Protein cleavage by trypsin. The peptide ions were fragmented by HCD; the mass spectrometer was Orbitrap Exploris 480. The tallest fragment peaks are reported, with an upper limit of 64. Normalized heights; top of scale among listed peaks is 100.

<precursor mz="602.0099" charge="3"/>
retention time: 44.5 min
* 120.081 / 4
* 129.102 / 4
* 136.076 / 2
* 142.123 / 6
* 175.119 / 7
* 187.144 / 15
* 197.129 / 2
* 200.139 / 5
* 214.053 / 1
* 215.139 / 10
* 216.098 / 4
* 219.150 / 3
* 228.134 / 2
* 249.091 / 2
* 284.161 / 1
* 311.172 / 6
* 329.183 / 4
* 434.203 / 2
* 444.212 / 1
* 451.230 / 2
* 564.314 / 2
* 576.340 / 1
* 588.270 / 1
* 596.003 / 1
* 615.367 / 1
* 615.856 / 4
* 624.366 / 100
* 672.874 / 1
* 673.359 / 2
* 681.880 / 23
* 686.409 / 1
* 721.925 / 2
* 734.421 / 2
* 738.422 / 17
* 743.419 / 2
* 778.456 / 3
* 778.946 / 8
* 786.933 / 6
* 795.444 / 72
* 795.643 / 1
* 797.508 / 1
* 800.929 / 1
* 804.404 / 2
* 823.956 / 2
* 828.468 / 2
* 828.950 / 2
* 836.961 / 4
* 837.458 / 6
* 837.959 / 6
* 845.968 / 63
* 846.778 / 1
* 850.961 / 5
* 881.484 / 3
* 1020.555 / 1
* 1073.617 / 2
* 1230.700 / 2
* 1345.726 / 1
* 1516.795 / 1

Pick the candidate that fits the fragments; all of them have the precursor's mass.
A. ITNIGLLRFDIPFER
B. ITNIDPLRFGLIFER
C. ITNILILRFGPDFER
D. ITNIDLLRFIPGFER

Final answer: B, ITNIDPLRFGLIFER. Series b and y, matched ions: 8 for A, 12 for B, 9 for C and 9 for D.

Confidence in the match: confident
Annotation: 624.366 y10^2+; 795.444 y13^2+; 845.968 y14^2+; 681.880 y11^2+; 738.422 y12^2+; 187.144 a2; 215.139 b2; 175.119 y1; 837.959 y14-NH3^2+ isotope; 786.933 y13-NH3^2+; 311.172 b3-H2O; 837.458 y14-NH3^2+; 200.139 NI-CO internal; 329.183 b3; 836.961 y14-H2O^2+; 216.098 TN internal; 120.081 immonium F; 615.856 y10-NH3^2+; 881.484 y7; 451.230 y3; 197.129 b2-H2O; 564.314 y4; 1230.700 y10-NH3; 228.134 NI internal; 734.421 y6; 434.203 y3-NH3; 596.003 precursor-H2O^3+; 1020.555 y8-NH3; 615.367 y10-H2O^2+; 1345.726 y11-NH3; 672.874 y11-H2O^2+; 444.212 TNID internal